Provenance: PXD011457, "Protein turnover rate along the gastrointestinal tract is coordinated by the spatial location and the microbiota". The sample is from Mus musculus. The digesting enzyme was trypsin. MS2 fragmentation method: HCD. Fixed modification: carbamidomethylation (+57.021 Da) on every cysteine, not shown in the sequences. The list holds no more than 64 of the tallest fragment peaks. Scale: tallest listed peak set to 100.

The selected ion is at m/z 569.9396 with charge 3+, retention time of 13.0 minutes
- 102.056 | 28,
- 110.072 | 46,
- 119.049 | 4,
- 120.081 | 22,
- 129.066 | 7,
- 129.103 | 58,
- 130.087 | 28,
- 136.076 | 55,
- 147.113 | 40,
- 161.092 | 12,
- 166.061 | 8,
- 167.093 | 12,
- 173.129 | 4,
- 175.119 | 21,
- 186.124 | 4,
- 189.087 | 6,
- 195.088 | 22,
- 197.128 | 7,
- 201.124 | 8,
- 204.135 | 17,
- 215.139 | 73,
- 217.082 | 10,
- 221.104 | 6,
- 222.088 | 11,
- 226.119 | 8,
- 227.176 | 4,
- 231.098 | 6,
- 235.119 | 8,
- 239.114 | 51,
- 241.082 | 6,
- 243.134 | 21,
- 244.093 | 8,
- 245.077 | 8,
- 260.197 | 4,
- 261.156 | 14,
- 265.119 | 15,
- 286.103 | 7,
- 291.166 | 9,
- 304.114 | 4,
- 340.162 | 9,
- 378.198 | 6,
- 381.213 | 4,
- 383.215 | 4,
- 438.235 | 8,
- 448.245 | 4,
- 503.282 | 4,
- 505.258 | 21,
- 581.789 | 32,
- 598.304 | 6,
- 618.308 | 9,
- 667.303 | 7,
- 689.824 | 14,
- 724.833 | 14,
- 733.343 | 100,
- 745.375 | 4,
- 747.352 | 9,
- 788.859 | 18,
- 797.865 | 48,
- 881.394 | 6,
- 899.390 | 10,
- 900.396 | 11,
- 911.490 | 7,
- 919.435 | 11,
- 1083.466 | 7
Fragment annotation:
175.119  y1 +R
383.215  y3 +HA
598.304  y5 +SQ
745.375  y6 +F
919.435  y8 +SS
581.789  y10(2+) +SR
689.824  y12(2+) +SE
733.343  y13(2+) +S
797.865  y14(2+) +E
243.134  b2 +LE
724.833  y13-NH3(2+)
788.859  y14-H2O(2+)
215.139  a2
189.087  ES-CO internal
217.082  ES internal
286.103  ESS-H2O internal
304.114  ESS internal
102.056  immonium E
110.072  immonium H
120.081  immonium F
ID: LESSESRSSFSQHAR, confident
PTMs: none
Chemical formula: C69H110N24O27
Calculated monoisotopic mass: 1706.7972 Da
Intensity explained: 47%
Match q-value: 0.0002
Residues the ladder does not order: S4-E5, S6-R7, S11-Q12, H13-A14